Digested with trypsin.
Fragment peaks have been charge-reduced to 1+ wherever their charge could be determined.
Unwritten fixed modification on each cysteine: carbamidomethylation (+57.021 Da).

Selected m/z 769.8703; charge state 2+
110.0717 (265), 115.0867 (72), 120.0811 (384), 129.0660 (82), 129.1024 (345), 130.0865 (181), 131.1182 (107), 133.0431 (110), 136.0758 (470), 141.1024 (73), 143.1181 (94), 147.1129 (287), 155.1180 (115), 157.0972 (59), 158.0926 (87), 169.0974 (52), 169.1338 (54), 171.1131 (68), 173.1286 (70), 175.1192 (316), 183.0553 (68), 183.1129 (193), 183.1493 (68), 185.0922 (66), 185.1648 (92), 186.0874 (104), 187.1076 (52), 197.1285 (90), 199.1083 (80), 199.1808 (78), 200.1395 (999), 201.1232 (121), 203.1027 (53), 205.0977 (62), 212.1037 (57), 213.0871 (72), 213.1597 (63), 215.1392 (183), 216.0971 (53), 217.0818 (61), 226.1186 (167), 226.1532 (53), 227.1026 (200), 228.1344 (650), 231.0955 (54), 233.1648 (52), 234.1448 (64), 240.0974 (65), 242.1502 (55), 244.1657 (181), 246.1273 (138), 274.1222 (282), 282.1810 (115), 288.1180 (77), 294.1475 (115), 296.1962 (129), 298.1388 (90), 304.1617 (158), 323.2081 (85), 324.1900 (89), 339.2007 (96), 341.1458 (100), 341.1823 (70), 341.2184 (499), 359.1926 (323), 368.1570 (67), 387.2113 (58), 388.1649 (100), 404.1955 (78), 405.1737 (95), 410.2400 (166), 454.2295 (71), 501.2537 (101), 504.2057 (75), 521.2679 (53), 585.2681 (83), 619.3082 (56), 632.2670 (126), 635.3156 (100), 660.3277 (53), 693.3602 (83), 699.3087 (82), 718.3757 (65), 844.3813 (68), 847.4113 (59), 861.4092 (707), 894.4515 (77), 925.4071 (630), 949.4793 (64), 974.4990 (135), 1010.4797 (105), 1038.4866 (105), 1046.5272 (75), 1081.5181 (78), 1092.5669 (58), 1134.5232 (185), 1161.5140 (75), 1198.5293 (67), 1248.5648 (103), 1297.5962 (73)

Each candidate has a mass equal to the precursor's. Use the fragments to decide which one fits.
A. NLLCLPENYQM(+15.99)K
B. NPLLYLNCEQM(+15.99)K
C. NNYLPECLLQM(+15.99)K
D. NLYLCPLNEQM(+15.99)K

Choice A (NLLCLPENYQM(+15.99)K). b and y ions that find a matching peak: 10 for A, 3 for B, 2 for C and 3 for D.

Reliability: 99%
Fragment assignments:
- a2+, 200.1395
- y7-CH4SO+, 861.4092
- b2+, 228.1344
- y7+, 925.4071
- b3+, 341.2184
- imm. Y, 136.0758
- y1-H2O+, 129.1024
- y1+, 147.1129
- y9-CH4SO+, 1134.5232
- y1-NH3+, 130.0865
- y8-CH4SO+, 974.4990
- internal PENYQ, 632.2670
- y2+, 294.1475
- imm. C(cam), 133.0431
- y8+, 1038.4866
- b4+, 501.2537
- internal PEN, 341.1458
- y5-CH4SO+, 635.3156
- y3-NH3+, 405.1737
- b3-NH3+, 324.1900
- b3-H2O+, 323.2081
- y4+, 585.2681
- y5+, 699.3087
- y3-H2O+, 404.1955
- internal PENY, 504.2057
- internal LPEN, 454.2295
- y9+, 1198.5293
- y4-CH4SO+, 521.2679